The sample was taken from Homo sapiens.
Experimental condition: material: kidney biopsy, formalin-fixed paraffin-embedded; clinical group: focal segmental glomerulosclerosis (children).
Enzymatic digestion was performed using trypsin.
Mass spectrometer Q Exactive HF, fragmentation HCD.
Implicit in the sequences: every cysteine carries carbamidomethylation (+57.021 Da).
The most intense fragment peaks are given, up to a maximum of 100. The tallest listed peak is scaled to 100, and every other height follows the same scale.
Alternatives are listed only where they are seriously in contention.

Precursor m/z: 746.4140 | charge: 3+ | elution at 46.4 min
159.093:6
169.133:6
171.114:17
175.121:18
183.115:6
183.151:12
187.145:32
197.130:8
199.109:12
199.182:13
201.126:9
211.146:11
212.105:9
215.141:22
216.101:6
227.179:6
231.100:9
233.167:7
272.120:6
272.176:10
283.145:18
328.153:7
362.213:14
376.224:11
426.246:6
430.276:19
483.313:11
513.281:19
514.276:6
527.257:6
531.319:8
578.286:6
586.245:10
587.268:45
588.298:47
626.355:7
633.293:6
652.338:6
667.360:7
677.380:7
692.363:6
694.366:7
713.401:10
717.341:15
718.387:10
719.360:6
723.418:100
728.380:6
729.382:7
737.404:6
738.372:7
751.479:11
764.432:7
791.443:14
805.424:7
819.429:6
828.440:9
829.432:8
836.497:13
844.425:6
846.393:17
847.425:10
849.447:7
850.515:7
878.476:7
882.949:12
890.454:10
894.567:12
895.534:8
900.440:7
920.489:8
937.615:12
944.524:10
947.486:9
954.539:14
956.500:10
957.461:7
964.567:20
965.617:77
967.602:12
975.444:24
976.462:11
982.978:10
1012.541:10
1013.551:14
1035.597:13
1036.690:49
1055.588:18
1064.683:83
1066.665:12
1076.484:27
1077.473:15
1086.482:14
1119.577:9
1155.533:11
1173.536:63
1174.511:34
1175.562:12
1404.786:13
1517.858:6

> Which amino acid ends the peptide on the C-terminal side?
Lysine, symbol K.

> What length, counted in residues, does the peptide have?
Residue count: 21.

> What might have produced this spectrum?
#1 TLSLRPLLAVPTEEEPDSAAK (0.99)

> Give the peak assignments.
{"a2": 187.145, "b2-H2O": 197.130, "y2-NH3": 201.126, "b2": 215.141, "PTE internal": 328.153, "y4": 376.224, "b9²⁺": 483.313, "y11²⁺": 587.268, "y6": 588.298, "y7": 717.341, "y8": 846.393, "b8": 894.567, "b9": 965.617, "y9": 975.444, "a10": 1036.690, "b10": 1064.683, "y10": 1076.484, "y11-H2O": 1155.533, "y11": 1173.536}

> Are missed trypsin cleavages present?
It has none.